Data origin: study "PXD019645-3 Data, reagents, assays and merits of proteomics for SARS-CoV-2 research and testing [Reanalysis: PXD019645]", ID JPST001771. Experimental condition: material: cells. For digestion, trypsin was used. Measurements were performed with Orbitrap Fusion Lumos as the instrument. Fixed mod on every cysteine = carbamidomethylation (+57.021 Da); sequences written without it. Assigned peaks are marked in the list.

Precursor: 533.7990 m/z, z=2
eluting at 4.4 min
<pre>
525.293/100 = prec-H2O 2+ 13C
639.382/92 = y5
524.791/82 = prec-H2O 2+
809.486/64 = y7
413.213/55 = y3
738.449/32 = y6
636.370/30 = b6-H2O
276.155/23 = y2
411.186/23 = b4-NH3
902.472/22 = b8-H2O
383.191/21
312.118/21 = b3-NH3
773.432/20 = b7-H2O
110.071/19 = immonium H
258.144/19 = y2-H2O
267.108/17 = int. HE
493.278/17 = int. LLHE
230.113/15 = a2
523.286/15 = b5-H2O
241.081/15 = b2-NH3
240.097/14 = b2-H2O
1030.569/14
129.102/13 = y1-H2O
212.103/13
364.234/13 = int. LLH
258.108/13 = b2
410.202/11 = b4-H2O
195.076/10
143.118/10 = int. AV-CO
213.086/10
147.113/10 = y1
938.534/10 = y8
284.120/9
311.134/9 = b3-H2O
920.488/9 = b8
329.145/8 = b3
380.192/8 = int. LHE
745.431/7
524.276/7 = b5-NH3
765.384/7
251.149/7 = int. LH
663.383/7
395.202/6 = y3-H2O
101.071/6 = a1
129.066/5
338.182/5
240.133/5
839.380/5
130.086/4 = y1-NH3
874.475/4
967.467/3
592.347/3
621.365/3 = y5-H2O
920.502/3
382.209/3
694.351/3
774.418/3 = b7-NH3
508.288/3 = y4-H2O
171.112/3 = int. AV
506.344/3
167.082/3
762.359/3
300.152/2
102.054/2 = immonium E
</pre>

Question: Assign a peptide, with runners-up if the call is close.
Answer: QEAVLLHEK [99%]